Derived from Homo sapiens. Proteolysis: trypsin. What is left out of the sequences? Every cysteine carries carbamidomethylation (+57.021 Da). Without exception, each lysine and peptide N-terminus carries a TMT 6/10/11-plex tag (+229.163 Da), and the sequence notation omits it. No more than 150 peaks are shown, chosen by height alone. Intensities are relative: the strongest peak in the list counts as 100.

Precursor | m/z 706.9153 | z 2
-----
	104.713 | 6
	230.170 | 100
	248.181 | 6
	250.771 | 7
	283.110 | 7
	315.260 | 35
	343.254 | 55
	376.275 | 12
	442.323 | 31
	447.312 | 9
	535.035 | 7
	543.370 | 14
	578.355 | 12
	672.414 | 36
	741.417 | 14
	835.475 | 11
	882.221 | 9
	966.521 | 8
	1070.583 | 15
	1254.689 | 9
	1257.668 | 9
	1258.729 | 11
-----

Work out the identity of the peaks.
| m/z | ion |
|---|---|
| 376.275 | y1 +K |
| 447.312 | y2 +A |
| 578.355 | y3 +M |
| 741.417 | y4 +Y |
| 1070.583 | y7 +VTE |
| 343.254 | b1 +I |
| 442.323 | b2 +V |
| 543.370 | b3 +T |
| 672.414 | b4 +E |
| 835.475 | b5 +Y |
| 966.521 | b6 +M |
| 315.260 | a1 |
| 230.170 | tag ion |

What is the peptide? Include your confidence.
IVTEYMAK (confidence 0.99)

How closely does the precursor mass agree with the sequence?
Theory gives m/z 706.9148; the error is then +0.7 ppm.

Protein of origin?
Tyrosine-protein kinase CSK (CSK, P41240), residues 264 to 271.

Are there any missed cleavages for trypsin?
Zero missed sites.

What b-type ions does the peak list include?
b1, b2, b3, b4, b5 and b6.